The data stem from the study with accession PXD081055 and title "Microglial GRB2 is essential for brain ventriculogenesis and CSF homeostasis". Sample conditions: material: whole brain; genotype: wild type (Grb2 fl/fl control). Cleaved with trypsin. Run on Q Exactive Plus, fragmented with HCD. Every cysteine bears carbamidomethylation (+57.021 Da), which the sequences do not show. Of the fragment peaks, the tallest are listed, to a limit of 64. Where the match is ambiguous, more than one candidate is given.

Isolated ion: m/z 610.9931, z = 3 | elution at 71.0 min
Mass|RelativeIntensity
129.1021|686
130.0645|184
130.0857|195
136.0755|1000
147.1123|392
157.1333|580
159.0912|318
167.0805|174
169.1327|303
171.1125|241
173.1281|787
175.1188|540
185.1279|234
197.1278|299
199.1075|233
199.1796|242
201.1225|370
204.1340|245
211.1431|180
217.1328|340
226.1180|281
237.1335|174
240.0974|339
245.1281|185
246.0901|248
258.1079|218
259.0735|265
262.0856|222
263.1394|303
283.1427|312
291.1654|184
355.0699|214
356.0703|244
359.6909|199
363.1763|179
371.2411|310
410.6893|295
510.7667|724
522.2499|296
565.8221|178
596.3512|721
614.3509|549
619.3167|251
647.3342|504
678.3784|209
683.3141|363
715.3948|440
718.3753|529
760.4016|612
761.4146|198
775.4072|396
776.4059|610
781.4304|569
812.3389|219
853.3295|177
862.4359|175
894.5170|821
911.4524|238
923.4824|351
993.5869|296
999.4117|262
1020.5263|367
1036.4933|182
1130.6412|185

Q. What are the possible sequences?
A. QEAFPQHVLGQPQPVR (98%)

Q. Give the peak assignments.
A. 894.5170 -> y8; 596.3512 -> y5; 781.4304 -> y7; 175.1188 -> y1; 683.3141 -> b6-18; 240.0974 -> b2-18; 371.2411 -> y3; 993.5869 -> y9; 410.6893 -> b7-18(2+); 258.1079 -> b2; 678.3784 -> y12(2+); 1130.6412 -> y10; 363.1763 -> internal PQH; 565.8221 -> y10(2+)
Probably mixed in: LAHACGSDWIPVGSSGSK, 3+, precursor 610.29. Ions: 147.1123 -> y1; 185.1279 -> b2; 291.1654 -> y3; 522.2499 -> y6; 718.3753 -> y8; 812.3389 -> b8